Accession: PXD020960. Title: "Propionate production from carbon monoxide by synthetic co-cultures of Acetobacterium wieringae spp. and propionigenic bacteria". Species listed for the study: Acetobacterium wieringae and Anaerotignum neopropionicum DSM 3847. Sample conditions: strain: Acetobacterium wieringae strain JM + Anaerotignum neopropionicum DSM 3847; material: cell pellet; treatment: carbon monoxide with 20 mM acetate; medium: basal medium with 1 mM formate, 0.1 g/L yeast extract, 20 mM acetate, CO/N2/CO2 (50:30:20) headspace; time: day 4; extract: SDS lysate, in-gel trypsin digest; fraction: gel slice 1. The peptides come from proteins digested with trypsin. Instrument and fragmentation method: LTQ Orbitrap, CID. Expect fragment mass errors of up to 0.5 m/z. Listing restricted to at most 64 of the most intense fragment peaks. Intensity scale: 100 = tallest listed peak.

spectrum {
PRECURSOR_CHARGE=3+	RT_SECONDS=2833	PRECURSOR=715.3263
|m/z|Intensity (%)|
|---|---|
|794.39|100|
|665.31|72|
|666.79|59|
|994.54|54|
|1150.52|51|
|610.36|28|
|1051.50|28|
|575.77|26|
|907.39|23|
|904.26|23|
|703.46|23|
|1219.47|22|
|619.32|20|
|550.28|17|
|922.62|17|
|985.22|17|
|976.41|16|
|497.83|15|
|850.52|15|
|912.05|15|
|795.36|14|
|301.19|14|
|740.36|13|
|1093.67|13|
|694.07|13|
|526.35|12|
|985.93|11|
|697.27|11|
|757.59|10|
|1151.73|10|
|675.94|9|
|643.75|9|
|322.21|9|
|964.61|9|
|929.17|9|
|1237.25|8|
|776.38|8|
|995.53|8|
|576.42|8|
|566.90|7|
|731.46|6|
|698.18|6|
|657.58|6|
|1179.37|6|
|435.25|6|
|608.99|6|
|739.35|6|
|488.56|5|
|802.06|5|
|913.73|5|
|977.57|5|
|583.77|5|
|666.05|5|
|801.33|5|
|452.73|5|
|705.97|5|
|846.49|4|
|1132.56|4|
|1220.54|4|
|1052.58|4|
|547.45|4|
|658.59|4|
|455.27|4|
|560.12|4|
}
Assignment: QGDPGSSQFFVSLEDDLM(ox)R
How sure: 0.99
Molecular formula: C91H138N24O34S; Precursor error: +2.0 ppm; Bonds covered: 12 of 18; Precursor neutral mass: 2142.957 Da; Order not fixed by the main ion series: Q1-D3, P4-G5, S7-F9, M18-R19
Ion assignments: 301.19 = b3+, 322.21 = y2+, 435.25 = y3+, 452.73 = b9++, 455.27 = b5+, 497.83 = y8++, 526.35 = b10++, 547.45 = y9++, 550.28 = y4+, 566.90 = b11-H2O++, 575.77 = b11++, 610.36 = b12-H2O++, 619.32 = b12++, 665.31 = y5+, 666.79 = b13-H2O++, 675.94 = b13++, 731.46 = b14-H2O++, 739.35 = b8-H2O+, 740.36 = b14++ or b8-NH3+, 776.38 = y6-H2O+, 794.39 = y6+, 795.36 = y6+ 13C, 802.06 = y13++, 846.49 = b16-H2O++, 904.26 = b9+, 907.39 = y7+, 912.05 = b17++, 922.62 = y16++, 976.41 = b18-H2O++ or y8-H2O+, 994.54 = y8+, 995.53 = y8+ 13C, 1051.50 = b10+, 1052.58 = b10+ 13C, 1093.67 = y9+, 1132.56 = b11-H2O+, 1150.52 = b11+